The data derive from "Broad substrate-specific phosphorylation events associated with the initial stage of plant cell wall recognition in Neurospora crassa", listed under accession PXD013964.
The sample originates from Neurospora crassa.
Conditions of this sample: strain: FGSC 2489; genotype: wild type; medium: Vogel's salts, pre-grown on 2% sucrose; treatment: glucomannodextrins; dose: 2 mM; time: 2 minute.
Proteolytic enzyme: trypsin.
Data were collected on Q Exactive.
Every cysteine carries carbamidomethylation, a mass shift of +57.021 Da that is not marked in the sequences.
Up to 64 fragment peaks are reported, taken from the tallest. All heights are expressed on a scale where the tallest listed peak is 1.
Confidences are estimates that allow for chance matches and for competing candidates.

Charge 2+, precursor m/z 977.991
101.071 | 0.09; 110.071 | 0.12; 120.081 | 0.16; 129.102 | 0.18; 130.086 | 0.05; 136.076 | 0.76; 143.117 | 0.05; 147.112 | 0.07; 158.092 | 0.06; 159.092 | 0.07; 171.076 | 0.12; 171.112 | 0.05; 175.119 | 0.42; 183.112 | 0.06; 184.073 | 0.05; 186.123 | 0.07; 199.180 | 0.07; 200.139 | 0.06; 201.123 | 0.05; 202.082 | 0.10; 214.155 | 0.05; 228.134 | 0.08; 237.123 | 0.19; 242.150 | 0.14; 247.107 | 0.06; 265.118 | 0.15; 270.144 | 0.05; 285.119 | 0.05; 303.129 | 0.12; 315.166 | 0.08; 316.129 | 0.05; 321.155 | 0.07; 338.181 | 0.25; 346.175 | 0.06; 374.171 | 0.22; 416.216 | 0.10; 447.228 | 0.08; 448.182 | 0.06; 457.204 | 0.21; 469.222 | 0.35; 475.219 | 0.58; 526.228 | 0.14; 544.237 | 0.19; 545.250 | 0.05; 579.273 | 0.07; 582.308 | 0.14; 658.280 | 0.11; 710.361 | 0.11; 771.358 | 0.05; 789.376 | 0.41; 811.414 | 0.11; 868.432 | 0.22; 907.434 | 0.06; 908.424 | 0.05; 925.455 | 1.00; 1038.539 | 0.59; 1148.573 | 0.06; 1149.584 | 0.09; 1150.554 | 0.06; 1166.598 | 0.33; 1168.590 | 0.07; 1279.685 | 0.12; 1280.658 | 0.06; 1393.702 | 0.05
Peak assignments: [(925.455, "y8"), (136.076, "imm Y"), (1038.539, "y9"), (475.219, "b4"), (175.119, "y1"), (789.376, "b7"), (469.222, "y3"), (1166.598, "y10"), (338.181, "y2"), (868.432, "y7"), (374.171, "b3"), (457.204, "b4-H2O"), (544.237, "b5-H2O"), (237.123, "internal YT-CO"), (265.118, "internal YT"), (582.308, "y4"), (242.150, "internal LQ"), (1279.685, "y11"), (303.129, "internal TSN"), (658.280, "b6-H2O"), (811.414, "y6"), (710.361, "y5"), (416.216, "internal TSNL"), (202.082, "internal SN"), (101.071, "imm Q"), (315.166, "internal SNL"), (228.134, "internal NL"), (321.155, "y2-NH3"), (158.092, "y1-NH3"), (346.175, "a3"), (247.107, "internal YT-H2O"), (200.139, "internal NL-CO"), (183.112, "a2"), (184.073, "internal SN-H2O"), (285.119, "internal TSN-H2O"), (171.112, "internal LG"), (908.424, "y8-NH3"), (214.155, "internal LQ-CO"), (143.117, "internal LG-CO"), (771.358, "b7-H2O")]
Leading candidate: [Gln->pyro-Glu]-QVYTSNLQLGGTQIMYR 99%
Modifications: cyclisation to pyroglutamate on the N-terminus
Monoisotopic mass: 1953.9618 Da
Cleavages seen: 13 of 16
From protein: Acetyl-CoA carboxylase (NCU08535, Q7SBL5)
Organism: Neurospora crassa
Measured neutral mass: 1953.967 Da
Stretches of unproven order: Q1-Y3, S5-N6